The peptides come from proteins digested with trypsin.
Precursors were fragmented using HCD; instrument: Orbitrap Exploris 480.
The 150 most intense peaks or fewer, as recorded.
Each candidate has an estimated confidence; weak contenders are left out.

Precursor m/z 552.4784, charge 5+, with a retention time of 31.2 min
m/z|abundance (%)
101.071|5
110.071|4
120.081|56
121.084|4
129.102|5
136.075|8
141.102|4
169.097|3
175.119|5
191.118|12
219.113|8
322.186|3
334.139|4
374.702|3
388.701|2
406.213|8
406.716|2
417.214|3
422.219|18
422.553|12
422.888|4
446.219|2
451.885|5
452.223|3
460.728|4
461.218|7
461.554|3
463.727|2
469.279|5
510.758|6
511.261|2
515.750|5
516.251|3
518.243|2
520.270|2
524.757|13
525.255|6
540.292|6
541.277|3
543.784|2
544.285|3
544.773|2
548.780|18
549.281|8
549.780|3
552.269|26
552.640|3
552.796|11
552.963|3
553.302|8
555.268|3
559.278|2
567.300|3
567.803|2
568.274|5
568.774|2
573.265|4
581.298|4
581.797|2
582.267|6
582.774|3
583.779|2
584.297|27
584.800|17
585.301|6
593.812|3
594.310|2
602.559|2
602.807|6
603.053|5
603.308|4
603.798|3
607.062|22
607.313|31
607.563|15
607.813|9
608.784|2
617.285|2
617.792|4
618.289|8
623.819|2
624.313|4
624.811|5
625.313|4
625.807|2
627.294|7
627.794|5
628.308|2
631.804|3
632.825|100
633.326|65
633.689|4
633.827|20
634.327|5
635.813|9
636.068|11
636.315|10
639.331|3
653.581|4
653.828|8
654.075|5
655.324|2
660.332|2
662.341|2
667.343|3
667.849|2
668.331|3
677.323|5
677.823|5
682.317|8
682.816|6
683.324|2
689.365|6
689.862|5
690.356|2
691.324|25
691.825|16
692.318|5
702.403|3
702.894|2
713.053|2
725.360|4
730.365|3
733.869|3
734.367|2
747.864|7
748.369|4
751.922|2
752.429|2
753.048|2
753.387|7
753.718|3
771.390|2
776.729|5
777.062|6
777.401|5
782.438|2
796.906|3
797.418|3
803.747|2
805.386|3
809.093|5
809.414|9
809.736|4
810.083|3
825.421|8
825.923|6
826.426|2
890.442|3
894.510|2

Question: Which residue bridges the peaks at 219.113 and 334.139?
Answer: The separation is 115.026, consistent with aspartate (D) at residue mass 115.027.

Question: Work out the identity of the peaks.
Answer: imm Q 101.07; imm H 110.07; imm F 120.08; imm F M+1 121.08; int(PA-28) 141.10; int(PA) 169.10; y1 175.12; a2 191.12; b2 219.11; y2 322.19; b3 334.14; y6(2+) 406.21; y6(2+) M+1 406.72; y11(3+) 422.22; y11(3+) M+1 422.55; y11(3+) M+2 422.89; b12(3+) 461.22; b12(3+) M+1 461.55; y7(2+) 463.73; y8(2+) 520.27; y4 540.29; y9(2+) 548.78; y9(2+) M+1 549.28; y9(2+) M+2 549.78; b9(2+) 555.27; y10(2+) 584.30; y10(2+) M+1 584.80; y10(2+) M+2 585.30; b11-18(2+) 618.29; y11-18(2+) 623.82; y11-17(2+) 624.31; y11-17(2+) M+1 624.81; y11-17(2+) M+2 625.31; b11(2+) 627.29; b11(2+) M+1 627.79; y11(2+) 632.83; y11(2+) M+1 633.33; y11(2+) M+2 633.83; y11(2+) M+3 634.33; int(PAQRW) 639.33; y5 655.32; b12-18(2+) 682.32; b12-18(2+) M+1 682.82; b12-18(2+) M+2 683.32; y12(2+) 689.37; y12(2+) M+1 689.86; b12(2+) 691.32; b12(2+) M+1 691.83; b13(2+) 747.86; b13(2+) M+1 748.37; y19(3+) 753.05; y13(2+) 753.39; y20(3+) 776.73; y20(3+) M+1 777.06; y20(3+) M+2 777.40; y14(2+) 796.91; y15(2+) 825.42; y15(2+) M+1 825.92; y15(2+) M+2 826.43

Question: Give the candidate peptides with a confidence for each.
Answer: FADPAQRWHGSQLPAGLDRDAFFR
Confidence: high
Lower-ranked matches: -

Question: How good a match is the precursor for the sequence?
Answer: Error in ppm: +1.2 (calculated m/z 552.4778).

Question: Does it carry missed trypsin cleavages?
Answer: After R7 and R19; 2 in total.

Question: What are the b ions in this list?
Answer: b2, b3, b9, b11, b12 and b13.

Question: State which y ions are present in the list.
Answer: y1, y2, y4, y5, y6, y7, y8, y9, y10, y11, y12, y13, y14, y15, y19 and y20.